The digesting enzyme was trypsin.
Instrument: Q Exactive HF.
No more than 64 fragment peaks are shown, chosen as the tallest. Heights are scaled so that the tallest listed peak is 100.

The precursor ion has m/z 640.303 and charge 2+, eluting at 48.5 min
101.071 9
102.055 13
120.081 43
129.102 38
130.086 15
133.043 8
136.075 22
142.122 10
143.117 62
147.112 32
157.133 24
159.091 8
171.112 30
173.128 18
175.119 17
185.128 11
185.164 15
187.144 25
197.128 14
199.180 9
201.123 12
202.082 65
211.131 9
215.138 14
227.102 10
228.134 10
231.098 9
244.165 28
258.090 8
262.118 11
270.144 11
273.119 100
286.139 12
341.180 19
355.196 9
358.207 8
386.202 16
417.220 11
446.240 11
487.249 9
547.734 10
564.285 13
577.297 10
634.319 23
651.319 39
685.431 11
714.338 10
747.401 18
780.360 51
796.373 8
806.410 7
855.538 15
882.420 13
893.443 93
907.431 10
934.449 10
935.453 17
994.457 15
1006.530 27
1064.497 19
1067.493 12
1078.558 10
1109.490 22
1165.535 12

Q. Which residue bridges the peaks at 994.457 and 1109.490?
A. Peak-to-peak difference 115.033; matches aspartate (D), residue mass 115.027.

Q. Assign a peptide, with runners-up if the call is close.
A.
#1 GLDSC[Carbamidomethyl]LFNEPK (99%)

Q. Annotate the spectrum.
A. {"immonium E": 102.055, "immonium F": 120.081, "y1-H2O": 129.102, "y1-NH3": 130.086, "immonium C(cam)": 133.043, "a2": 143.117, "y1": 147.112, "b2": 171.112, "y2": 244.165, "b3": 286.139, "y3-H2O": 355.196, "y4": 487.249, "y5": 634.319, "y6": 747.401, "y7": 907.431, "y8": 994.457, "y9": 1109.490}

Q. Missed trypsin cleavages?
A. Missed cleavages: none.

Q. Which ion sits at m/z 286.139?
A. Assignment for m/z 286.139: b3, i.e. the first 3 residues (GLD), charge 1+.